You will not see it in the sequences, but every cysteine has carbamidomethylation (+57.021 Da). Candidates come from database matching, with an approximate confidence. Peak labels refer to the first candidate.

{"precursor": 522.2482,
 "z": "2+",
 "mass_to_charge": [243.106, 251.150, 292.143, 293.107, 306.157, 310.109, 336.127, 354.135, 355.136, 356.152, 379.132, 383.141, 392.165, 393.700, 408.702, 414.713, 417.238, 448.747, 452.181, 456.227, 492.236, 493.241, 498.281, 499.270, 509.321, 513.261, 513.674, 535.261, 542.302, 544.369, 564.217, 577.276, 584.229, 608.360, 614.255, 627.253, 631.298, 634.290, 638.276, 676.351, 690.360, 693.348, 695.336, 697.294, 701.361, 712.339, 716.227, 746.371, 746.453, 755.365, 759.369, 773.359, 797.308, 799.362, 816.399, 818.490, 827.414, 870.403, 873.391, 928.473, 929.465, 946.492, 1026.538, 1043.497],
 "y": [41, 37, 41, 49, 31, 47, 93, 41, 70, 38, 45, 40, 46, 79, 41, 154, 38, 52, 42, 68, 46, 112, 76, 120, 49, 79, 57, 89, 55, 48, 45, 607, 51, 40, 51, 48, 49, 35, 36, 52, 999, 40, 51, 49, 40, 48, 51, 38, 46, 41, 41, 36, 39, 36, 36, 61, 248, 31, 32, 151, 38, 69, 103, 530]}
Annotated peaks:
y3 +LER 417.24
y4 +C 577.28
y5 +I 690.36
y6 +H 827.41
y7 +T 928.47
b3 +DTH 354.14
b5 +IC 627.25
y7-NH3(2+) 456.23
b3-H2O 336.13
precursor 1043.50
int(HI) 251.15
Best candidate: DTHICLER
Certainty: confident
Close rivals: none
Modifications: only the fixed ones | Formula: C42H70N14O15S | Calculated mass: 1042.4866 Da | Precursor error: -4.5 ppm | Explained intensity: 50% | Bonds covered: 5 of 7 | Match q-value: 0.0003 | From protein: WD repeat-containing protein 43 (Wdr43, Q6ZQL4) | Protein positions: 367-374 | Organism: Mus musculus | Order taken from the database: L6-R8

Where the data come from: The material is from Mus musculus. Sample conditions: material: sperm from caudal epididymis; time: 8 weeks old; multiplexed genotypes: Tmem232 knockout and wild type. The sample was digested using trypsin. For these measurements the instrument was timsTOF Pro. Multiply charged fragments may be listed at their singly charged m/z, since the data were charge-deconvoluted.